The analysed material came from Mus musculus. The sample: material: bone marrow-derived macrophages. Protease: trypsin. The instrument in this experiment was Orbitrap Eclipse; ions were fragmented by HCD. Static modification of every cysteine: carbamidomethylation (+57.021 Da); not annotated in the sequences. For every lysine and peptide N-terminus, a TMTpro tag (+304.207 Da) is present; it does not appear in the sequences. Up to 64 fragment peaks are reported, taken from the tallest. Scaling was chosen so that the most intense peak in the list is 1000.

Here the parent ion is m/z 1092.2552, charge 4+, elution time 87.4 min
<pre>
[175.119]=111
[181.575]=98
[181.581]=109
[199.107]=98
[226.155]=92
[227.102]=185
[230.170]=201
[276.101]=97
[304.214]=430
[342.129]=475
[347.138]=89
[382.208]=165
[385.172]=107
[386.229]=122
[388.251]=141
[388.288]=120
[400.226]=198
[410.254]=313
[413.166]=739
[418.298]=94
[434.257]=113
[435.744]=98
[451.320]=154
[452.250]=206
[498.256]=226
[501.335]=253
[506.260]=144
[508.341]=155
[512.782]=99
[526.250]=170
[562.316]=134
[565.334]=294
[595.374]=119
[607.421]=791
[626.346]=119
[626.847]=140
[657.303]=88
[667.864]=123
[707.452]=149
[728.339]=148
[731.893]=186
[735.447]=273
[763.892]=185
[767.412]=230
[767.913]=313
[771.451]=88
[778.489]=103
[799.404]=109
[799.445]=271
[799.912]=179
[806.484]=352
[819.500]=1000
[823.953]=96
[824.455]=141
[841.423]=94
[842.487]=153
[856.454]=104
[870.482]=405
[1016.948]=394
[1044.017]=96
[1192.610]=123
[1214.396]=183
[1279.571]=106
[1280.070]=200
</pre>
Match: M[Oxidation]LPHAPGVQM[Oxidation]QAIPEDAIPEES[Phospho]GDEDEEDPDKR - 0.90
Modified residues: oxidation on M1, oxidation on M10 and phosphorylation on S22 | Chemical formula: C168[13C]14H288N43[15N]4O70PS2 | Theoretical neutral mass: 4364.9951 Da | Mass error: -0.8 ppm | Backbone bonds with an ion: 13 of 32 | Protein: Histone deacetylase 1 (Hdac1, O09106) | Location: 372-404 | Taxon: Mus musculus
Fragment matches:
- y4, 819.500
- y2, 607.421
- internal PEDA, 413.166
- internal PED, 342.129
- y2++, 304.214
- b5, 870.482
- y15-H3PO4++, 1016.948
- b5-CH4SO, 806.484
- y4++, 410.254
- b2, 565.334
- b4-CH4SO, 735.447
- b4, 799.445
- b2-CH4SO, 501.335
- b1, 452.250
- y20-H3PO4++ isotope, 1280.070
- b4++, 400.226
- b11++, 763.892
- internal PE, 227.102
- b12++ isotope, 799.912
- internal PEDAI, 526.250
- internal PGVQ, 382.208
- a5, 842.487
- b9++ isotope, 626.847
- b8++, 562.316
- y7, 1192.610
- b9++, 626.346
- y1, 175.119
- b12++, 799.404
- y20-H3PO4++, 1279.571
- b7++, 512.782
- internal PE-CO, 199.107
- b5++, 435.744
- internal QM[Oxidation], 276.101
- internal M[Oxidation]QA, 347.138
- a4, 771.451
- internal PGVQM[Oxidation]Q, 657.303